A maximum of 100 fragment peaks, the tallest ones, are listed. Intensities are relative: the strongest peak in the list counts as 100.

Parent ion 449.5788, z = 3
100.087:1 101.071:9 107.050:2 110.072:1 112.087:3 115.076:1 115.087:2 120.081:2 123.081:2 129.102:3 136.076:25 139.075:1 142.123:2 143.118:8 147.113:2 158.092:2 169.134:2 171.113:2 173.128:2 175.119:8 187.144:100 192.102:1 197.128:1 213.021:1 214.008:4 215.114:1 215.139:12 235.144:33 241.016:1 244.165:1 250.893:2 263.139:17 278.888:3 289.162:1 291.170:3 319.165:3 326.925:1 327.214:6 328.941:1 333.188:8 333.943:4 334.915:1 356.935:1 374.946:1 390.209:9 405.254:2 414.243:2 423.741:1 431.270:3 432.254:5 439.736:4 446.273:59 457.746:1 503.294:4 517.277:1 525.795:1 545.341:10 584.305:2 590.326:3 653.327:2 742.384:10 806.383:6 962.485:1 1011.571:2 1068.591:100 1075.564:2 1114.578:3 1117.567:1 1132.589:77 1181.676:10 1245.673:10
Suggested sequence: TLGLRPGATASM[+15.9949]R, 55%; or TLGLRP[+15.9949]GATASMR, 40%
Positional isomers that this scan does not fully resolve.
Measured neutral mass: 1345.715 Da
Peak assignments (first sequence): 175.119 (y1); 806.383 (y8); 962.485 (y9); 1075.564 (y10); 1132.589 (y11); 1245.673 (y12); 215.139 (b2); 158.092 (y1-NH3); 742.384 (y8-CH4SO); 1011.571 (y10-CH4SO); 1068.591 (y11-CH4SO); 1114.578 (y11-H2O); 1181.676 (y12-CH4SO); 197.128 (b2-H2O); 187.144 (a2); 244.165 (a3); 327.214 (internal GLR); 112.087 (immonium R-NH3)

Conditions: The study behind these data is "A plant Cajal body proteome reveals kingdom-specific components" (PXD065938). Sample: Nicotiana benthamiana. Sample details: material: leaf; extract: streptavidin-enriched biotinylated proteins; treatment: biotin labelling; method: Q Exactive HF, top7; pooled peak list. The peptides come from proteins digested with trypsin. Charge deconvolution was applied to those fragments whose charge was readable.